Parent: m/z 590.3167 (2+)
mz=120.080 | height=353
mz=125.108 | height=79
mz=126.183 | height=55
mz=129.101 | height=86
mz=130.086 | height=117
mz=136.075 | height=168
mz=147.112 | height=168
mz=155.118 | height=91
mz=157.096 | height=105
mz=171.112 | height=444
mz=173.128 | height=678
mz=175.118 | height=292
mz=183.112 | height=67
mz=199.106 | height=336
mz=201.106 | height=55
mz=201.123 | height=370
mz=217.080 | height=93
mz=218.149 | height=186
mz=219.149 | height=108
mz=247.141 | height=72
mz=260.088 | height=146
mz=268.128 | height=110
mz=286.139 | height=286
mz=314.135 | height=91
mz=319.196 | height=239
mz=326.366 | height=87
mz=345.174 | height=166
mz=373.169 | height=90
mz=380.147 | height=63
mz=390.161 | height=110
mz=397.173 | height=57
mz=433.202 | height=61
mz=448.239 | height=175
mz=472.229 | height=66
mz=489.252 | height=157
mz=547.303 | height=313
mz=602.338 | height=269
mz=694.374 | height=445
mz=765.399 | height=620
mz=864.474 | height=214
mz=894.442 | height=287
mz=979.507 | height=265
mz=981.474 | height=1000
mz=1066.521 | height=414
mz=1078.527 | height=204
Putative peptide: LSDGLFVETAK
Assignment confidence: 0.99
Formula: C53H86N12O18; Calculated monoisotopic mass: 1178.6183 Da; Error: +0.5 ppm; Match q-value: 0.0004; Precursor neutral mass: 1178.619 Da; Residues the ladder does not order: L1-S2
Identified fragments:
mz=120.080 | height=353 | ann=immonium F
mz=125.108 | height=79 | ann=?
mz=126.183 | height=55 | ann=?
mz=129.101 | height=86 | ann=y1-H2O
mz=130.086 | height=117 | ann=y1-NH3
mz=136.075 | height=168 | ann=?
mz=147.112 | height=168 | ann=y1
mz=155.118 | height=91 | ann=?
mz=157.096 | height=105 | ann=?
mz=171.112 | height=444 | ann=internal GL
mz=173.128 | height=678 | ann=a2
mz=175.118 | height=292 | ann=?
mz=183.112 | height=67 | ann=b2-H2O
mz=199.106 | height=336 | ann=?
mz=201.106 | height=55 | ann=?
mz=201.123 | height=370 | ann=b2
mz=217.080 | height=93 | ann=?
mz=218.149 | height=186 | ann=y2
mz=219.149 | height=108 | ann=internal FV-CO
mz=247.141 | height=72 | ann=internal FV
mz=260.088 | height=146 | ann=internal SDG
mz=268.128 | height=110 | ann=?
mz=286.139 | height=286 | ann=internal DGL
mz=314.135 | height=91 | ann=?
mz=319.196 | height=239 | ann=y3
mz=326.366 | height=87 | ann=?
mz=345.174 | height=166 | ann=a4
mz=373.169 | height=90 | ann=b4
mz=380.147 | height=63 | ann=?
mz=390.161 | height=110 | ann=?
mz=397.173 | height=57 | ann=?
mz=433.202 | height=61 | ann=?
mz=448.239 | height=175 | ann=y4
mz=472.229 | height=66 | ann=?
mz=489.252 | height=157 | ann=?
mz=547.303 | height=313 | ann=y5
mz=602.338 | height=269 | ann=?
mz=694.374 | height=445 | ann=y6
mz=765.399 | height=620 | ann=?
mz=864.474 | height=214 | ann=y8
mz=894.442 | height=287 | ann=?
mz=979.507 | height=265 | ann=y9
mz=981.474 | height=1000 | ann=?
mz=1066.521 | height=414 | ann=?
mz=1078.527 | height=204 | ann=?

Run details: organism=Saccharomycopsis capsularis. Cells scraped from YM agar after 24 days at 25°C; PreOmics iST lysis and LysC/trypsin digestion, with or without iST pseudo-fractionation; nanoLC C18 with 60 or 180 min gradient; Q Exactive DDA top-12 HCD. Sample details: strain: CBS7262; material: cells; treatment: sporulation conditions; medium: YM agar; time: 24 days at 25°C. The proteins underwent trypsin digestion. Spectra were acquired on Q Exactive. Note that fragments of known charge are reported as if singly charged.